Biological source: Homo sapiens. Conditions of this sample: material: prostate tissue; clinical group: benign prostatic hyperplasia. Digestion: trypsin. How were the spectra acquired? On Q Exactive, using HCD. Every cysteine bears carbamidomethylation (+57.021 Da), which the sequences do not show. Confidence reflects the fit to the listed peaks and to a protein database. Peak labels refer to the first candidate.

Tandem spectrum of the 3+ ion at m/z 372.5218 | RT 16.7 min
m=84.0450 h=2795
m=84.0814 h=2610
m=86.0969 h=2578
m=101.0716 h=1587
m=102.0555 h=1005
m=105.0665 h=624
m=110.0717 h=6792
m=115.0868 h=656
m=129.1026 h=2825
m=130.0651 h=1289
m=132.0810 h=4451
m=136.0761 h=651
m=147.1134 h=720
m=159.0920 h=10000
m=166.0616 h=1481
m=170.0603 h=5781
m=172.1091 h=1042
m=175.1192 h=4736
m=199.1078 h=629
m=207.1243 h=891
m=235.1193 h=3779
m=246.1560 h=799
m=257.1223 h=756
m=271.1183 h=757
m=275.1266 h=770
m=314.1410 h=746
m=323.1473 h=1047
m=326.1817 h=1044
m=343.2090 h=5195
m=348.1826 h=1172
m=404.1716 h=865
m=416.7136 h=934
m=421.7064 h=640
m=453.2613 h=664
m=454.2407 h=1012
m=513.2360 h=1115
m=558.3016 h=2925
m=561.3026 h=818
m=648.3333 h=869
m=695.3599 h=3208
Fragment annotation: 175.1192 y1 +R; 246.1560 y2 +A; 343.2090 y3 +P; 172.1091 y3(2+); 558.3016 y5 +SQ; 695.3599 y6 +H; 348.1826 y6(2+); 416.7136 y7(2+) +H; 323.1473 b5(2+); 326.1817 y3-NH3; 454.2407 y4-NH3; 314.1410 b5-H2O(2+); 207.1243 PH-CO internal; 235.1193 PH internal; 275.1266 HH internal; 84.0450 Q-NH3 immonium; 101.0716 Q immonium; 110.0717 H immonium; 159.0920 W immonium
Putative peptide: WPHHSQPAR 0.99
Modifications: none | Formula: C50H70N18O12 | Calculated monoisotopic mass: 1114.5421 Da | Precursor error: +1.4 ppm | Backbone bonds with an ion: 7 of 8 | Species: Homo sapiens